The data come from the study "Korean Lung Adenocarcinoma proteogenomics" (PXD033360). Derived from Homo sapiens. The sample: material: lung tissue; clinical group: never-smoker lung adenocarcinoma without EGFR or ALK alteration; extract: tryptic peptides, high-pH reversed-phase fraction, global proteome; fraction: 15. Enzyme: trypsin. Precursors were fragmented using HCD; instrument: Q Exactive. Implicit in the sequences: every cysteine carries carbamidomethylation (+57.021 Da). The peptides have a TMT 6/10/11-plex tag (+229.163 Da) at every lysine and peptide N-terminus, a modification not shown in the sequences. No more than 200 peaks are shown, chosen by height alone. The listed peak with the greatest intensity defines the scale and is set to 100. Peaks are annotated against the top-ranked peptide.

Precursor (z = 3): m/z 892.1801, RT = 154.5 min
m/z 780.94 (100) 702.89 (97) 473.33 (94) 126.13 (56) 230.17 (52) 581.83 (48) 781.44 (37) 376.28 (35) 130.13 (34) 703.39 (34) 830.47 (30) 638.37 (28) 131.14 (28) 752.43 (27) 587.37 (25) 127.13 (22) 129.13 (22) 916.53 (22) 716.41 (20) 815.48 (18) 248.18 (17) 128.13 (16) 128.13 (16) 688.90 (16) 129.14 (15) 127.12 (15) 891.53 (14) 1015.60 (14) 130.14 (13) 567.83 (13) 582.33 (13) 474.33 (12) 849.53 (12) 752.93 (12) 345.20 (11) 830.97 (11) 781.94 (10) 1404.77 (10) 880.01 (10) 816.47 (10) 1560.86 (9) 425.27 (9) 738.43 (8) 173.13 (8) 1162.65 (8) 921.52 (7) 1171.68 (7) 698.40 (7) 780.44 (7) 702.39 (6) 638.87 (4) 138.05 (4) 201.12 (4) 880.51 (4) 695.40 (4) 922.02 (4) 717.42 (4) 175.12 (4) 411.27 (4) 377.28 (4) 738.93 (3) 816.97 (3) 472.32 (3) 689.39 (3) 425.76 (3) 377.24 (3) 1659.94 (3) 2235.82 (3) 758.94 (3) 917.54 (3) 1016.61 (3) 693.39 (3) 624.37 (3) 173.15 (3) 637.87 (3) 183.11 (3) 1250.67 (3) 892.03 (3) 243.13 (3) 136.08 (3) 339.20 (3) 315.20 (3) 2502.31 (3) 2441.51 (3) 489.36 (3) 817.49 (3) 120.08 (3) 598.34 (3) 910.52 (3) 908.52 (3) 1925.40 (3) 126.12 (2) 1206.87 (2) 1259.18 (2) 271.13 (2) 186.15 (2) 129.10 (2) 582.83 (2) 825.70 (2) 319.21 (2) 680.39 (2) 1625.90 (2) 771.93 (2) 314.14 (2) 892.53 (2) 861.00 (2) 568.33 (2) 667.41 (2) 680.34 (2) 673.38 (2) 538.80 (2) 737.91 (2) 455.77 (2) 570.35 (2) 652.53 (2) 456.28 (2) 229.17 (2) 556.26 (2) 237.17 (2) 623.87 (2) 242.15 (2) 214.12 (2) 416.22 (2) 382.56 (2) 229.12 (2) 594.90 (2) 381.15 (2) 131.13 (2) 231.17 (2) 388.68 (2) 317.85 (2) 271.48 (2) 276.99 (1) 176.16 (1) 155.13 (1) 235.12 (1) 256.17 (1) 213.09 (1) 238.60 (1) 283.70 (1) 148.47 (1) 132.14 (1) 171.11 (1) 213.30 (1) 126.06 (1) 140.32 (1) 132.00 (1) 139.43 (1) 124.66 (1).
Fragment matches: 780.94 is b10(2+) | 702.89 is b8(2+) | 473.33 is y2 | 126.13 is tag reporter | 230.17 is cleaved tag | 581.83 is b6(2+) | 781.44 is b10(2+) iso1 | 376.28 is y1 | 130.13 is tag reporter | 703.39 is b8(2+) iso1 | 830.47 is b11(2+) | 638.37 is b7(2+) | 131.14 is tag reporter | 752.43 is b9(2+) | 587.37 is y3 | 127.13 is tag reporter | 129.13 is tag reporter | 916.53 is y6 | 716.41 is y4 | 815.48 is y5 | 128.13 is tag reporter | 128.13 is tag reporter | 129.14 is tag reporter | 127.12 is tag reporter | 1015.60 is y7 | 130.14 is tag reporter | 582.33 is b6(2+) iso1 | 474.33 is y2 iso1 | 849.53 is b3 | 752.93 is b9(2+) iso1 | 345.20 is b1 | 830.97 is b11(2+) iso1 | 781.94 is b10(2+) iso2 | 1404.77 is b8 | 880.01 is b12(2+) | 1560.86 is b10 | 425.27 is b3(2+) | 173.13 is int(VT-CO) | 1162.65 is b6 | 921.52 is b13-H2O(2+) | 1171.68 is y9 | 698.40 is y4-H2O | 638.87 is b7(2+) iso1 | 201.12 is int(VT) | 880.51 is b12(2+) iso1 | 922.02 is b13-H2O(2+) iso1 | 717.42 is y4 iso1 | 377.28 is y1 iso1 | 425.76 is b3(2+) iso1 | 1659.94 is b11 | 917.54 is y6 iso1 | 1016.61 is y7 iso1 | 183.11 is int(VT-H2O) | 243.13 is int(EI) | 120.08 is imm(F) | 126.12 is tag reporter | 582.83 is b6(2+) iso2 | 771.93 is b10-H2O(2+) | 314.14 is int(PSE) | 570.35 is y3-NH3 | 556.26 is int(PSEIE) | 237.17 is y2(2+) | 229.12 is int(EV) | 131.13 is tag reporter | 231.17 is cleaved tag iso1 | 256.17 is int(VGV) | 132.14 is tag reporter iso1
Rank 1: DFKPSEIEVGVVTVENPK
Assignment confidence: 0.99
Chemical formula: C113[13C]12H203N24[15N]3O36 | Calculated monoisotopic mass: 2673.5198 Da | Error: -0.5 ppm | Observed mass: 2673.518 Da | Residues the ladder does not order: F2-K3, P4-E6